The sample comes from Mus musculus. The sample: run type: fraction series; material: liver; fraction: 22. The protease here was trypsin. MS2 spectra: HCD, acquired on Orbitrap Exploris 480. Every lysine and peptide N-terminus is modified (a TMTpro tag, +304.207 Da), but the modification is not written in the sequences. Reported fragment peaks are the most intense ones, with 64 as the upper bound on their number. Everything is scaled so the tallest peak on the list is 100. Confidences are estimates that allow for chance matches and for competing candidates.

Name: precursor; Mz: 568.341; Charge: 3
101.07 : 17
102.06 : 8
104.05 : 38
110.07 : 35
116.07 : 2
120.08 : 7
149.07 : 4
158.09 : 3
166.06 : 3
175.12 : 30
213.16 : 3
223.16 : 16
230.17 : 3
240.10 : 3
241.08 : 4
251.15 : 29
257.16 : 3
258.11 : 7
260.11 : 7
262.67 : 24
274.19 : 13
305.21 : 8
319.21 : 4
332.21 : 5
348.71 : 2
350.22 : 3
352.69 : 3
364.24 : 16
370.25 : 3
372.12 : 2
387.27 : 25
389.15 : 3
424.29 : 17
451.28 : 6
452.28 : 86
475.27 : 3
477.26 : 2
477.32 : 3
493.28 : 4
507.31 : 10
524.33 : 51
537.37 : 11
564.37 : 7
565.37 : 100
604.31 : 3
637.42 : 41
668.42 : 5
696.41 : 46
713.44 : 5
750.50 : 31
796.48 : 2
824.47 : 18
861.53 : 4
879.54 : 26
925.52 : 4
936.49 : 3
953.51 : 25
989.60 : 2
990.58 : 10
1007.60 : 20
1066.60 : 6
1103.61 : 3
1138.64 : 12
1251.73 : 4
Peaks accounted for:
| m/z | ion |
|---|---|
| 175.12 | y1 +R |
| 274.19 | y2 +V |
| 387.27 | y3 +I |
| 524.33 | y4 +H |
| 262.67 | y4^2 |
| 637.42 | y5 +L |
| 319.21 | y5^2 |
| 750.50 | y6 +L |
| 879.54 | y7 +E |
| 1007.60 | y8 +Q |
| 1138.64 | y9 +M |
| 1251.73 | y10 +I |
| 452.28 | b1 +F |
| 565.37 | b2 +I |
| 696.41 | b3 +M |
| 824.47 | b4 +Q |
| 953.51 | b5 +E |
| 1066.60 | b6 +L |
| 158.09 | y1-17 |
| 257.16 | y2-17 |
| 370.25 | y3-17 |
| 507.31 | y4-17 |
| 861.53 | y7-18 |
| 989.60 | y8-18 |
| 990.58 | y8-17 |
| 936.49 | b5-17 |
| 424.29 | a1 |
| 537.37 | a2 |
| 668.42 | a3 |
| 796.48 | a4 |
| 925.52 | a5 |
| 213.16 | internal IV |
| 223.16 | internal LH-28 |
| 240.10 | internal QE-18 |
| 251.15 | internal LH |
| 258.11 | internal QE |
| 260.11 | internal MQ |
| 350.22 | internal HIV |
| 364.24 | internal LLH |
| 389.15 | internal MQE |
| 477.32 | internal LLHI |
| 493.28 | internal ELLH |
| 101.07 | Q immonium |
| 102.06 | E immonium |
| 104.05 | M immonium |
| 110.07 | H immonium |
| 120.08 | F immonium |
| 305.21 | cleaved tag |
Rank 1: FIMQELLHIVR
Est. probability: 99%
Elemental formula: C73[13C]7H132N18[15N]2O18S; Monoisotopic mass: 1701.9925 Da; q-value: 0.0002; Observed mass: 1702.001 Da; Stretches of unproven order: none